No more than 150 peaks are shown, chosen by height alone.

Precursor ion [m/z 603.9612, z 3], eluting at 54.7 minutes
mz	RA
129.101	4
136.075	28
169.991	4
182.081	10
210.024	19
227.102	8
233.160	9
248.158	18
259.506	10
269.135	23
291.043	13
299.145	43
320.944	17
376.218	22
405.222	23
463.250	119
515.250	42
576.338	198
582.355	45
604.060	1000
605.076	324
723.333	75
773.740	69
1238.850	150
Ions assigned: 248.158 (y2); 376.218 (y3); 463.250 (y4); 576.338 (y5); 723.333 (b6); 129.101 (y1-H2O); 227.102 (internal PE); 136.075 (imm Y)
Plausible peptides:
1. FPEYSVFNSYLSQTK (good, 90%)
Precursor mass error: -0.2 ppm; Cleavages seen: 5 of 14; Measured neutral mass: 1808.862 Da; Order not fixed by the main ion series: F1-V6, F7-Y10, T14-K15

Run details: The sample was digested using trypsin. Data acquired on Q Exactive.